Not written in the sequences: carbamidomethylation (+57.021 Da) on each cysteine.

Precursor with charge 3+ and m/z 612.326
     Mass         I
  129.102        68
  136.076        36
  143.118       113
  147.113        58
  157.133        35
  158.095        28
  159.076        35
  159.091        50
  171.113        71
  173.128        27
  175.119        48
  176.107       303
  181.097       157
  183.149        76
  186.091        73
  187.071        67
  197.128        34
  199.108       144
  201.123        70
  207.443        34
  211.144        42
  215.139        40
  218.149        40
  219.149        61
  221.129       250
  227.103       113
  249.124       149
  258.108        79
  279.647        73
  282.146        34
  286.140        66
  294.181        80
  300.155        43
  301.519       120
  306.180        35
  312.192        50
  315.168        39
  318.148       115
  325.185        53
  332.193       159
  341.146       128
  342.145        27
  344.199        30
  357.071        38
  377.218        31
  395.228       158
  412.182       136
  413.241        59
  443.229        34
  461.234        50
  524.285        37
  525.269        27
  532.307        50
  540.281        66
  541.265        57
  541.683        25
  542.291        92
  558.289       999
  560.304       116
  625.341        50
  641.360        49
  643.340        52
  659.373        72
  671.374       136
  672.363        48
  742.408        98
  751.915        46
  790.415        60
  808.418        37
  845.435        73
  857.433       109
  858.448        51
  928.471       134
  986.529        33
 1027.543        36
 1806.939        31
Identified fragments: 147.113 = y1+; 218.149 = y2+; 332.193 = y3+; 461.234 = y4+; 558.289 = y5+; 279.647 = y5++; 671.374 = y6+; 742.408 = y7+; 857.433 = y8+; 928.471 = y9+; 1027.543 = y10+; 249.124 = b2+; 560.304 = b5+; 808.418 = b7+; 129.102 = y1-H2O+; 201.123 = y2-NH3+; 315.168 = y3-NH3+; 443.229 = y4-H2O+; 540.281 = y5-H2O+; 541.265 = y5-NH3+; 542.291 = b5-H2O+; 643.340 = b6-H2O+; 790.415 = b7-H2O+; 221.129 = a2+; 143.118 = VA-CO internal; 159.076 = AD-CO internal; 171.113 = VA internal; 181.097 = TP-H2O internal; 183.149 = LP-CO internal; 187.071 = AD internal; 197.128 = TL-H2O internal; 199.108 = TP internal; 211.144 = LP internal; 215.139 = TL internal; 227.103 = PE internal; 258.108 = ADA internal; 282.146 = TPT-H2O internal; 286.140 = VAD internal; 294.181 = PTL-H2O internal; 300.155 = TPT internal; 312.192 = PTL internal; 341.146 = PEN internal; 412.182 = PENA internal; 413.241 = TPTL internal; 659.373 = PTLTFV internal
Call: FTPTLTFVADALPENAK
How sure: 99%
Close rivals: none close
Modifications: none
Formula: C85H131N19O26
Monoisotopic mass: 1833.9513 Da
Bond coverage: 12 of 16
Protein match: Ribosome-binding factor A (rbfA, A0ABY6ICL2)
Measured neutral mass: 1833.956 Da
Order taken from the database: F1-T2, P3-L5, T6-F7

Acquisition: Derived from Streptomyces peucetius subsp. caesius. Digest: trypsin. The fragmentation method was HCD, and the measurements were made on Q Exactive HF.